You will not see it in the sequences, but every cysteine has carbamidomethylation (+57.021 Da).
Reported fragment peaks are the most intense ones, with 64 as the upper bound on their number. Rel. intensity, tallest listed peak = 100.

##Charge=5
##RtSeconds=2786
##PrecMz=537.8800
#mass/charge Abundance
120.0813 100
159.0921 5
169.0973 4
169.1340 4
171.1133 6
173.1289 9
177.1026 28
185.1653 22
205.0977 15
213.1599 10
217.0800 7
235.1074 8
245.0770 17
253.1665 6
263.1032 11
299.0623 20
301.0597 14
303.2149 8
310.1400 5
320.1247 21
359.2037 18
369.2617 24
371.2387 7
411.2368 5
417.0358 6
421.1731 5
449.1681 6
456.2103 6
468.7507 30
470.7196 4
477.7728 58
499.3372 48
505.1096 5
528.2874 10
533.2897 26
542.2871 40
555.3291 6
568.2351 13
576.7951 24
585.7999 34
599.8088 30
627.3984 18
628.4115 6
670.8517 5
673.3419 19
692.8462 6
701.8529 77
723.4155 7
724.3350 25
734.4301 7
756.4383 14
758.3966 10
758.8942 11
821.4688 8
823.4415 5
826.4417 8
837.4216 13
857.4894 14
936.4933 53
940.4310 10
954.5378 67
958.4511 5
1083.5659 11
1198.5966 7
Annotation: 120.0813: F immonium | 171.1133: internal LG | 177.1026: internal GF-CO | 185.1653: a2 | 205.0977: internal GF | 213.1599: b2 | 235.1074: internal FS | 245.0770: internal DE | 263.1032: internal N[Deamidated]F | 303.2149: y2 | 320.1247: internal GFD | 359.2037: b8-NH3(2+) | 369.2617: b3 | 411.2368: b9(2+) | 449.1681: internal GFDE | 456.2103: internal PTEQ | 468.7507: b10(2+) | 477.7728: y8(2+) | 499.3372: y4 | 533.2897: y9-H2O(2+) | 542.2871: b11(2+) | 576.7951: b12-H2O(2+) | 585.7999: b12(2+) | 599.8088: y10(2+) | 627.3984: y5 | 670.8517: b14(2+) | 673.3419: y11(2+) | 692.8462: y12-H2O(2+) | 701.8529: y12(2+) | 734.4301: b8 | 756.4383: y6 | 758.3966: y13(2+) | 758.8942: y13(2+) 13C | 821.4688: b9 | 857.4894: y7 | 936.4933: b10 | 954.5378: y8 | 1083.5659: b11
Proposed peptides:
#1 VLRPPGGGSN[Deamidated]FSLGFDEPTEQPVRK | 0.99
Modifications: deamidation on N10; Chemical formula: C119H185N33O38; Theoretical neutral mass: 2684.3558 Da; From protein: Jupiter microtubule associated homolog 1 (JPT1, Q9UK76); Position in protein: 20-44; Protein's organism: Homo sapiens; Neutral mass: 2684.364 Da

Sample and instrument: The sample material stems from Homo sapiens. Protease used: trypsin. MS/MS fragmentation: HCD.